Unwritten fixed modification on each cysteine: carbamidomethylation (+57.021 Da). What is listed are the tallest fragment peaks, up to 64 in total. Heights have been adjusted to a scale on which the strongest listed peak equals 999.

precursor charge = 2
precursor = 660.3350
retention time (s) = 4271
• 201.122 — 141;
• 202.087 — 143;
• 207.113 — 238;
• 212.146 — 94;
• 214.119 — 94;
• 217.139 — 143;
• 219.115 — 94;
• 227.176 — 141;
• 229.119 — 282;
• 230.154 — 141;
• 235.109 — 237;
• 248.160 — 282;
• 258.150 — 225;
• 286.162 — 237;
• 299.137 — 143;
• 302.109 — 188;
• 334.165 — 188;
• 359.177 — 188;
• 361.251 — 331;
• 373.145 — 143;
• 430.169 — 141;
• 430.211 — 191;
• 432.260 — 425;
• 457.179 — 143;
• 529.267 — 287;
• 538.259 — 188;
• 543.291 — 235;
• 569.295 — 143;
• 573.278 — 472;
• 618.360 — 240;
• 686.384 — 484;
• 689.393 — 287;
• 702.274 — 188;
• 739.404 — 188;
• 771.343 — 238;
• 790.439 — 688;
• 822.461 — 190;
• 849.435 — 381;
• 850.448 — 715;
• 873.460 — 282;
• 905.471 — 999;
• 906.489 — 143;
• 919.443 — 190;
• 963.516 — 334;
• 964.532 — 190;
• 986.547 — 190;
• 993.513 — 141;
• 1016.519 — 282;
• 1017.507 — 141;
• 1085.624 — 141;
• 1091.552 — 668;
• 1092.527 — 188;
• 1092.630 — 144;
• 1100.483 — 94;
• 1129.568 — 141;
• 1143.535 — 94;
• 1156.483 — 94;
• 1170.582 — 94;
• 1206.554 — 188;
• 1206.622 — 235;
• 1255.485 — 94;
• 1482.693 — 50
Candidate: LDWDTAWAITK (99%)
PTMs: none; Formula: C62H90N14O18; Theoretical neutral mass: 1318.6558 Da; Precursor error: -0.2 ppm; Explained intensity: 29%; Backbone bonds with an ion: 7 of 10; Measured neutral mass: 1318.655 Da
What each peak is: a2 at 201.122, b2 at 229.119, y2-18 at 230.154, y2 at 248.160, y3 at 361.251, internal TAWA at 430.211, y5 at 618.360, y6 at 689.393, y7 at 790.439, y8 at 905.471, y9 at 1091.552

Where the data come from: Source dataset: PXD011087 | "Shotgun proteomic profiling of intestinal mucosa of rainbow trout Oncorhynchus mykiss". Organism: Oncorhynchus mykiss. Experimental condition: material: posterior intestinal mucosa; treatment: Yersinia ruckeri biotype 1 (CSF007-82) bath exposure; time: 3 days post exposure; extract: FASP tryptic digest. Protein cleavage by trypsin. Acquisition was done on TripleTOF 5600.